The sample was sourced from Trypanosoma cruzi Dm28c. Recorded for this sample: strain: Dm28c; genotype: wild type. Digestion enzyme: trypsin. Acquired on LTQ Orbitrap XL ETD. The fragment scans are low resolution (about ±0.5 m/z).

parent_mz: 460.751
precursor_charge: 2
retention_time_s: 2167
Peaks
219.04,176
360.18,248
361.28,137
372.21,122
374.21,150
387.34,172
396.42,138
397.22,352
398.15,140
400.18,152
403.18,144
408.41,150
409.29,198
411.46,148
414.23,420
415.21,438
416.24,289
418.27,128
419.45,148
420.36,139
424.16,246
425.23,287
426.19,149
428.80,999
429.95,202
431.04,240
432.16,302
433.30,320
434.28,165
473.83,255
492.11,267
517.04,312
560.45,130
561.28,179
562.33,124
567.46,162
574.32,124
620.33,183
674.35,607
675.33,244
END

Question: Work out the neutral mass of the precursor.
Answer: Multiplying (m/z − 1.00728) by 2 gives a neutral mass of 919.487 Da.

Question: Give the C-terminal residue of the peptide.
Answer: Lysine, K.

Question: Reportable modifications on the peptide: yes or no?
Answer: Yes, it carries oxidation on M1 and oxidation on M4.

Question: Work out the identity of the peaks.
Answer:
ion	m/z
a2	219.04
b3	360.18
y7^2	387.34
y4	414.23
y5	561.28
y6	674.35
y6 M+1	675.33

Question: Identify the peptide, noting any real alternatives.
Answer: M[Oxidation]VLM[Oxidation]PIGK
ID confidence: 99%

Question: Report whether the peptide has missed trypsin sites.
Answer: No, none.